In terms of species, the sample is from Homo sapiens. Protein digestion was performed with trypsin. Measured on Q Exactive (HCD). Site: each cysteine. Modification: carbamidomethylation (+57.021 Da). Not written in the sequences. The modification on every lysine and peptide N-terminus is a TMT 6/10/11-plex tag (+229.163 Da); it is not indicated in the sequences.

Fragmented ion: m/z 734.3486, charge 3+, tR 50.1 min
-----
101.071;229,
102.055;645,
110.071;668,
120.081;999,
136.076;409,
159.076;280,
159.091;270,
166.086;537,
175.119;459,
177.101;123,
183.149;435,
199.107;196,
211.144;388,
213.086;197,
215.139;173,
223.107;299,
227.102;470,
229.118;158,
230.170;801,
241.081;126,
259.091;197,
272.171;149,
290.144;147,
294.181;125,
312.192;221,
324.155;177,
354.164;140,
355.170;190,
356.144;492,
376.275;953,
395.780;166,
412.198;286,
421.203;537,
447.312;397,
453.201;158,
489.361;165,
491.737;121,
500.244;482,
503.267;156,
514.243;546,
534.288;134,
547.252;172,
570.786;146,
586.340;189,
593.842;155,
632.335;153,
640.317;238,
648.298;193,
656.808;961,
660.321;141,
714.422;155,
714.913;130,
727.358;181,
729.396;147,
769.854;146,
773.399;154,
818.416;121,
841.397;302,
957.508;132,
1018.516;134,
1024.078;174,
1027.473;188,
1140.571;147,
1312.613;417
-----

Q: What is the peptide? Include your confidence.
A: ESGHSNWLGDPEEPLTGF, very high, 99%

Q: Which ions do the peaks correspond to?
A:
* 166.086 = y1
* 223.107 = y2
* 324.155 = y3
* 534.288 = y5
* 503.267 = b3
* 640.317 = b4
* 727.358 = b5
* 841.397 = b6
* 421.203 = b6 2+
* 1027.473 = b7
* 514.243 = b7 2+
* 1140.571 = b8
* 570.786 = b8 2+
* 1312.613 = b10
* 656.808 = b10 2+
* 769.854 = b12 2+
* 355.170 = b5-H2O 2+
* 412.198 = b6-H2O 2+
* 648.298 = b10-NH3 2+
* 159.076 = internal-TG
* 183.149 = internal-PL-CO
* 199.107 = internal-PE-CO
* 211.144 = internal-PL
* 213.086 = internal-DP
* 215.139 = internal-LT
* 227.102 = internal-PE
* 241.081 = internal-EE-H2O
* 259.091 = internal-EE
* 294.181 = internal-PLT-H2O
* 312.192 = internal-PLT
* 356.144 = internal-PEE
* 453.201 = internal-PEEP
* 102.055 = imm. E
* 110.071 = imm. H
* 120.081 = imm. F
* 159.091 = imm. W
* 230.170 = whole tag

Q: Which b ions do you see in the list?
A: b3, b4, b5, b6, b7, b8, b10 and b12.

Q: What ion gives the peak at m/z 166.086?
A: m/z 166.086 corresponds to y1, i.e. the last residue (F), charge 1+.